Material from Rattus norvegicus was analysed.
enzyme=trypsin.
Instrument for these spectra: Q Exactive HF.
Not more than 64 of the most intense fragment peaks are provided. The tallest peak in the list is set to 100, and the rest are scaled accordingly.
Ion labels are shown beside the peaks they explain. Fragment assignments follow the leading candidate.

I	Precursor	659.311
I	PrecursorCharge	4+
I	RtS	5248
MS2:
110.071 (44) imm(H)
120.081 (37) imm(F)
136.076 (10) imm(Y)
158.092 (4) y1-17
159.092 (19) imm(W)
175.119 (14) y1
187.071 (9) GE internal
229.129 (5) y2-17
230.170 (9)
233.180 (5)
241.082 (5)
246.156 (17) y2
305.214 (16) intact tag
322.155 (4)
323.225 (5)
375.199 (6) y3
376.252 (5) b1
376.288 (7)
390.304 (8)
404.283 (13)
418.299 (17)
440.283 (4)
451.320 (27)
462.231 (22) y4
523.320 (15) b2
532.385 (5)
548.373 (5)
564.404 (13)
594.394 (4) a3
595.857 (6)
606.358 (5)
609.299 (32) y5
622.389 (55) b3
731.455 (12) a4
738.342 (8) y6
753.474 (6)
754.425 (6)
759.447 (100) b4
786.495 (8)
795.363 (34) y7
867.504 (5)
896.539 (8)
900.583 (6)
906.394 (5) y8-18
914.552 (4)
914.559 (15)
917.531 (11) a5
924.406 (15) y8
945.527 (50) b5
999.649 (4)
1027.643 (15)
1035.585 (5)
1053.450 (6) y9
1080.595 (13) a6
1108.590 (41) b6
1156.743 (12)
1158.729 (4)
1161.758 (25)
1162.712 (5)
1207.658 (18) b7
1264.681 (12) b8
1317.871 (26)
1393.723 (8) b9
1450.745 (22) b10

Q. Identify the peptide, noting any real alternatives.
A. (tmtpro)-AFVHWYVGEGMEEGEFSEAR
Match confidence: 99%
Other possibilities: none

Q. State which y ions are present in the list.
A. y1, y2, y3, y4, y5, y6, y7, y8 and y9.